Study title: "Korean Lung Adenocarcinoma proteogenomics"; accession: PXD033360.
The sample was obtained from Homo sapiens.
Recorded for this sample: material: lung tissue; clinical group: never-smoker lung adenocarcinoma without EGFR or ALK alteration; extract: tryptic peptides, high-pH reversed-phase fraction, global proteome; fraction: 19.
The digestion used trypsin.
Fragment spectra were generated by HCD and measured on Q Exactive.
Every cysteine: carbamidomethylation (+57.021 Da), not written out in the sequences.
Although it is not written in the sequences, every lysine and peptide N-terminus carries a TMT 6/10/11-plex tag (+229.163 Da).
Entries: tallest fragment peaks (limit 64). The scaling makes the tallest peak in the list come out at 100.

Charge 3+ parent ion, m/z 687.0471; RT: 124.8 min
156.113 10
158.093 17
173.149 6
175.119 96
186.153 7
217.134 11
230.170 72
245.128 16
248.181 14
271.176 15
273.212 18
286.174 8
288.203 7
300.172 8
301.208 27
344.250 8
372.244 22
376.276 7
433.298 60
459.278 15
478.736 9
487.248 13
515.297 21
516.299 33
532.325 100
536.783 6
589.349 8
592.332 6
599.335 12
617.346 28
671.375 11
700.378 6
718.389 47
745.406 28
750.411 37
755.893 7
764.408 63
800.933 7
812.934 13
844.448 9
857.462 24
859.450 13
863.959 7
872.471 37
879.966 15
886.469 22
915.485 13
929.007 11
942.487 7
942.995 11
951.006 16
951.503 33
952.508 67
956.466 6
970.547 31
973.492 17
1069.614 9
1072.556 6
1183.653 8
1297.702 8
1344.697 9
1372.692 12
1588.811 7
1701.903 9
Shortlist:
1. AASGTQNNVLRGEPFIR (confidence 99%)
Mods: only the fixed ones; Molecular formula: C86[13C]4H148N27[15N]O27; Monoisotopic mass: 2058.1173 Da; Cleavages seen: 14 of 16; Protein: Complement component C7 (C7, P10643); Residues: 362-378; Protein's organism: Homo sapiens; Order not shown by the fragments: L10-R11, G12-E13
Annotation: y1 175.119 | y2 288.203 | y4 532.325 | y6 718.389 | y14²⁺ 800.933 | y15²⁺ 844.448 | y16²⁺ 879.966 | b1 301.208 | b2 372.244 | b3 459.278 | b4 516.299 | b5 617.346 | b6 745.406 | b7 859.450 | b8 973.492 | b9 1072.556 | b11²⁺ 671.375 | b13²⁺ 764.408 | b14²⁺ 812.934 | b15²⁺ 886.469 | y1-NH3 158.093 | y2-NH3 271.176 | y4-NH3 515.297 | y6-H2O 700.378 | y7-NH3 857.462 | y8-NH3 970.547 | y9-NH3 1069.614 | y10-NH3 1183.653 | y10-NH3²⁺ 592.332 | y11-NH3 1297.702 | b5-H2O 599.335 | b8-NH3 956.466 | b13-NH3²⁺ 755.893 | a1 273.212 | a2 344.250 | a5 589.349 | internal PF-CO 217.134 | internal PF 245.128 | intact tag 230.170